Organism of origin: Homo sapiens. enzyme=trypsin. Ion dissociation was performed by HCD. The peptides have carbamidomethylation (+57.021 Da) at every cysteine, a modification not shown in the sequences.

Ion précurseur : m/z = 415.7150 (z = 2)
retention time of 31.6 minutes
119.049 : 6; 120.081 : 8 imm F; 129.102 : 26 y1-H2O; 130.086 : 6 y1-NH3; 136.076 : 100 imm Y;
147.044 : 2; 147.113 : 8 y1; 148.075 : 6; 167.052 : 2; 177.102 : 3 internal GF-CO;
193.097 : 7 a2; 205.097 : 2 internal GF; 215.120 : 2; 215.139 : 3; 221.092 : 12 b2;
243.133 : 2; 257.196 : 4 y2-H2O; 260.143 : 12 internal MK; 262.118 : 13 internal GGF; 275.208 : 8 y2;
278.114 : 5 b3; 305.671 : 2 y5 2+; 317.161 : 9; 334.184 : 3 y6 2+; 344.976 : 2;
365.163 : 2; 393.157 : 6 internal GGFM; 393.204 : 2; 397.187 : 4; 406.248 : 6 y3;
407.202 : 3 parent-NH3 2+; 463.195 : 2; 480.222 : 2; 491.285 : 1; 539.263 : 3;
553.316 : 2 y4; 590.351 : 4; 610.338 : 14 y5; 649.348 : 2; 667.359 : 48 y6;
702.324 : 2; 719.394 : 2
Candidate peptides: {"YGGFMKK": "high"}
Chemical formula: C39H59N9O9S
Matched intensity: 83%
Cleavages seen: 6 of 6
Observed mass: 829.415 Da
Residues the ladder does not order: none